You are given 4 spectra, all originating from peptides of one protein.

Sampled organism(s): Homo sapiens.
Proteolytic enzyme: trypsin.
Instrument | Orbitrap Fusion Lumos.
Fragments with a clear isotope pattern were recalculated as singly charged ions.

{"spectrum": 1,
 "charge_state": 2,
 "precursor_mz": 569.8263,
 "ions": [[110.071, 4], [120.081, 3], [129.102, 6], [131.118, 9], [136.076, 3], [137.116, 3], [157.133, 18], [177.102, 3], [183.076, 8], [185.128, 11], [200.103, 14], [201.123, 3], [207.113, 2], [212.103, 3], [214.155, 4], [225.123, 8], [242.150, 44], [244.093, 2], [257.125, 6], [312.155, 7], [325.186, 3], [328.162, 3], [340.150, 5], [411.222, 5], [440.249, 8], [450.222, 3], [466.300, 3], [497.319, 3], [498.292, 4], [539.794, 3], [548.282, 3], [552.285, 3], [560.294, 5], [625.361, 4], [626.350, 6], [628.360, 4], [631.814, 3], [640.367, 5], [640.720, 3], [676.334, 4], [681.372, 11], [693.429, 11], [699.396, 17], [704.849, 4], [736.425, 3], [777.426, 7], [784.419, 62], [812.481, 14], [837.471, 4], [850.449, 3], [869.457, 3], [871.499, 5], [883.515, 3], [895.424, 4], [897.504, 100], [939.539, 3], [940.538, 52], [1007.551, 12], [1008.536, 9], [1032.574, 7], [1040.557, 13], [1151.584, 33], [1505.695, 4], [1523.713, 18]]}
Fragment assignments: y_1 = 185.128, y_4 = 498.292, y_5 = 626.350, y_7 = 784.419, y_8 = 897.504, b_2 = 242.150, y_8-H2O²⁺ = 440.249, y_9-H2O = 1007.551, y_9-NH3 = 1008.536, b_2-NH3 = 225.123, a_2 = 214.155, int. QA = 200.103
Best hit: IQIGTQAIER[Label:13C(6)15N(4)] (0.99)

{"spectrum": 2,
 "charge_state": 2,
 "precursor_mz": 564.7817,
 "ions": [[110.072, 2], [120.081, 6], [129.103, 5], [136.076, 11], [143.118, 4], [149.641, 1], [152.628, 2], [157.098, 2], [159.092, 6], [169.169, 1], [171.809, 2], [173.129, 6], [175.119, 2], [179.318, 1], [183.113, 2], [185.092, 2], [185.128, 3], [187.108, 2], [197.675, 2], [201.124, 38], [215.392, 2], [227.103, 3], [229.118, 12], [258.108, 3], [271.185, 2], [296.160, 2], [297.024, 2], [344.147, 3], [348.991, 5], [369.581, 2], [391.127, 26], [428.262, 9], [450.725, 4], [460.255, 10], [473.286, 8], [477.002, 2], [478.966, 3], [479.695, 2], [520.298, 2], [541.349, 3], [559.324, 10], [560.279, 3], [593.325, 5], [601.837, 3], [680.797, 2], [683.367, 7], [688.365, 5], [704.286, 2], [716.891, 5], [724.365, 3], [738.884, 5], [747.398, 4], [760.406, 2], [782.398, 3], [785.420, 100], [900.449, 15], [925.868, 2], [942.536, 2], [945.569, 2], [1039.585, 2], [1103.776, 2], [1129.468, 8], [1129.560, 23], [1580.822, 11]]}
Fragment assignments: y_1 = 185.128, y_3 = 460.255, y_4 = 559.324, y_5 = 688.365, y_6 = 785.420, y_7 = 900.449, y_7²⁺ = 450.725, b_2 = 229.118, b_3 = 344.147, y_2-NH3 = 296.160, a_2 = 201.124, int. PE = 227.103, immonium F = 120.081
Best hit: DLDPEVFQR[Label:13C(6)15N(4)] (0.99)

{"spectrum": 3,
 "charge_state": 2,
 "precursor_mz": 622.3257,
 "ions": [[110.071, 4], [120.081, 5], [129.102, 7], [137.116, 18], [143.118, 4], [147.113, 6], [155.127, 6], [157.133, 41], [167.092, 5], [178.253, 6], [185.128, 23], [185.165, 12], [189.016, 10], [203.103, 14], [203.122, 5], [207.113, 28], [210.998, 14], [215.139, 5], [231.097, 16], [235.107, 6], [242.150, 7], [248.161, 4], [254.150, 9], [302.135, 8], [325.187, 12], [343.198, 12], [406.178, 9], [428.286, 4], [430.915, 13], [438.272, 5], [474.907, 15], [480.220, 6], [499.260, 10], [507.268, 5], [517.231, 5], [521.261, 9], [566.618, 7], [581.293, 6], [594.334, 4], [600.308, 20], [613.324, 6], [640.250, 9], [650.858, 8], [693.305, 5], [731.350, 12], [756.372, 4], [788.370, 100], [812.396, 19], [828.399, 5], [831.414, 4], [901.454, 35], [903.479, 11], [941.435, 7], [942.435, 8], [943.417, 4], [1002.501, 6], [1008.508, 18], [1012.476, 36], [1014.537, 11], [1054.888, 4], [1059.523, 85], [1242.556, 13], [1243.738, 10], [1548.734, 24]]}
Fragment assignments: y_1 = 155.127, y_4 = 499.260, y_5 = 600.308, y_6 = 731.350, y_7 = 788.370, y_8 = 901.454, y_9 = 1002.501, y_10 = 1059.523, b_2 = 185.128, b_3 = 242.150, b_4 = 343.198, y_1-H2O = 137.116, y_10-H2O²⁺ = 521.261, b_4-H2O = 325.187, b_5-H2O = 438.272, a_2 = 157.133, prec-H2O²⁺ = 613.324, int. TT = 203.103, int. TL = 215.139
Best hit: ALGTLGMTTNEK[Label:13C(6)15N(2)] (0.99)

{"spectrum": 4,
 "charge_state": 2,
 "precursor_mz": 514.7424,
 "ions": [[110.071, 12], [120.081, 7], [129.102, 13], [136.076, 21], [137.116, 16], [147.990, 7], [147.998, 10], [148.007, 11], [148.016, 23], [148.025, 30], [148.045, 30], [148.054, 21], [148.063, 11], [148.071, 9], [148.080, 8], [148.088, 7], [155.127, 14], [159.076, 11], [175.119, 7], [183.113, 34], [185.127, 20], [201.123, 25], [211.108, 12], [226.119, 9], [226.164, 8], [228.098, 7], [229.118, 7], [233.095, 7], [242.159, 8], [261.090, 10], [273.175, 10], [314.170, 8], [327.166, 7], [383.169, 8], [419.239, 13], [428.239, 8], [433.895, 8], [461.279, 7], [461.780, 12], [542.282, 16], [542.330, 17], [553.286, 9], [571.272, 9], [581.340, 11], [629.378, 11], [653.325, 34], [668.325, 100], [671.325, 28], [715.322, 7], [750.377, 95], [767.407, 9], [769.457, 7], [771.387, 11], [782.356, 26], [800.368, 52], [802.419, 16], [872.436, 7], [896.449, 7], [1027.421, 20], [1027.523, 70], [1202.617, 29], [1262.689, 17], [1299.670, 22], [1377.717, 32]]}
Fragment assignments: y_1 = 155.127, y_2 = 242.159, y_3 = 428.239, y_4 = 542.282, y_5 = 671.325, y_6 = 800.368, b_2 = 229.118, y_1-H2O = 137.116, y_6-H2O = 782.356, b_2-H2O = 211.108, a_2 = 201.123
Best hit: EVEENWSK[Label:13C(6)15N(2)] (0.99)

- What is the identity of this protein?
  E3 ubiquitin-protein ligase UBR4 (UBR4, Q5T4S7).